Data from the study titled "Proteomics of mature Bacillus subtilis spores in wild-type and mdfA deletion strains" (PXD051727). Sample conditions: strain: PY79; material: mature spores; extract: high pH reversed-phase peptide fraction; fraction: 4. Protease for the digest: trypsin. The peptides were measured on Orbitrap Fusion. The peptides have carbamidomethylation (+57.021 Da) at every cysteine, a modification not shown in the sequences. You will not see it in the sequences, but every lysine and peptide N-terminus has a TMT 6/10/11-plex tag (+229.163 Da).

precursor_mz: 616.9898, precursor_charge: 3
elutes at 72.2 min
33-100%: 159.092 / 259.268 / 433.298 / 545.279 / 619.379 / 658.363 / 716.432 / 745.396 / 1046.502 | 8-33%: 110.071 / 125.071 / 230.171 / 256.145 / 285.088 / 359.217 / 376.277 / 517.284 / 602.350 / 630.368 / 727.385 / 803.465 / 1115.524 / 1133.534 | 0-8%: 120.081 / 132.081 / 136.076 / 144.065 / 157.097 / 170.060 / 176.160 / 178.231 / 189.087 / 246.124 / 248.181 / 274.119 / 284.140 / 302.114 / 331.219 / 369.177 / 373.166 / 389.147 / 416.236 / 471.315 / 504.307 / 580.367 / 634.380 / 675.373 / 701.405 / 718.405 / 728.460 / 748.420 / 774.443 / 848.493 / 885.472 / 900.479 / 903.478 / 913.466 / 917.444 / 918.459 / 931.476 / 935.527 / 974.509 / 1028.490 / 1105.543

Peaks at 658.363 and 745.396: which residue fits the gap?
Here the gap is 87.033, a match for serine (S) with its residue mass of 87.032.

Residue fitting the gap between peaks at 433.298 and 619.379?
Subtraction gives 186.081, which matches the residue mass of tryptophan (W) (186.079).

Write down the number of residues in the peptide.
Number of residues: 12.

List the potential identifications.
* EGEISWDSPWGK | confident, 99%

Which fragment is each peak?
159.092 → W immonium
230.171 → intact tag
246.124 → int SW-CO
256.145 → int PW-CO
274.119 → int SW
284.140 → int PW
302.114 → int WD
331.219 → a1
359.217 → b1
376.277 → y1
389.147 → int SWD
416.236 → b2
433.298 → y2
517.284 → a3
545.279 → b3
602.350 → y3-NH3
619.379 → y3
630.368 → a4
658.363 → b4
716.432 → y4
727.385 → b5-H2O
745.396 → b5
803.465 → y5
900.479 → y6-H2O
903.478 → a6
913.466 → b6-H2O
931.476 → b6
1028.490 → b7-H2O
1046.502 → b7
1105.543 → a8
1115.524 → b8-H2O
1133.534 → b8

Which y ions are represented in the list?
y1, y2, y3, y4 and y5.

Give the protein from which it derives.
Cysteine--tRNA ligase (cysS, Q06752), residues 189 to 200.